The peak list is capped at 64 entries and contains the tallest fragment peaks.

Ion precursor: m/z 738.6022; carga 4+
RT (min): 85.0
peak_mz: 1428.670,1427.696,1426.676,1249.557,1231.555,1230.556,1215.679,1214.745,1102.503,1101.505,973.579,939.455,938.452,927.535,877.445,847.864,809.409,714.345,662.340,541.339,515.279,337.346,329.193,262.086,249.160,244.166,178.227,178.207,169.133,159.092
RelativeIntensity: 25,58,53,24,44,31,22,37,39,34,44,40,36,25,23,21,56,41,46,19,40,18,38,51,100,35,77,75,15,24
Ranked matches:
1. YLDYRPVTDC[+57.0215]K[+114.0429]PVEYEFFWGPR (confidence 90%)
Elemental formula: C138H191N33O38S
Monoisotopic mass: 2950.3748 Da
Bond coverage: 7 of 21
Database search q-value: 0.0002
From protein: Melanoma-associated antigen E1 (MAGEE1, Q9HCI5)
Stretches of unproven order: Y1-K11, P12-V13, F18-W19, G20-R22
Labelled peaks: 159.092 imm(W) | 249.160 a2+ | 329.193 y3+ | 662.340 y5+ | 809.409 y6+ | 938.452 y7+ | 939.455 y7+ isotope | 1101.505 y8+ | 1102.503 y8+ isotope | 1230.556 y9+ | 1231.555 y9+ isotope | 1426.676 y11+

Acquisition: Source organism: Homo sapiens. Conditions of this sample: strain: HEK293T; material: cells; extract: K-ε-GG ubiquitin remnant peptide enrichment. The proteins had been digested by trypsin. Instrument and fragmentation method: Orbitrap Fusion Lumos, HCD.